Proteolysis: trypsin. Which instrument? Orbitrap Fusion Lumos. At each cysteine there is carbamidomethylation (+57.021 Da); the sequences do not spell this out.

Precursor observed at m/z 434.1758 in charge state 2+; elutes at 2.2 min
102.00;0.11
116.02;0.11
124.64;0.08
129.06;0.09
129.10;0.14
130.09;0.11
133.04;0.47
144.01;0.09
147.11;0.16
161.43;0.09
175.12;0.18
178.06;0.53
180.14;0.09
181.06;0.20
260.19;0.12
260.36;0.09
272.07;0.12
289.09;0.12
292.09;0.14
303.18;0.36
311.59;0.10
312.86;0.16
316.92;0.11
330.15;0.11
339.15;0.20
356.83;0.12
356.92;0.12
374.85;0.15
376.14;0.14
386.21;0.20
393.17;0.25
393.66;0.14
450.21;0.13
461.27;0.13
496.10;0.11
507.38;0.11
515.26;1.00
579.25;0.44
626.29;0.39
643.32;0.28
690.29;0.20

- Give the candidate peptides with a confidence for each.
  1. CQEM[Oxidation]GAR 0.98

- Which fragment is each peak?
  133.04 -> a1, 175.12 -> y1, 272.07 -> b2-17, 289.09 -> b2, 303.18 -> y3, 386.21 -> y4-64, 450.21 -> y4, 515.26 -> y5-64, 579.25 -> y5, 690.29 -> y6-17

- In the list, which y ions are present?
  y1, y3, y4 and y5.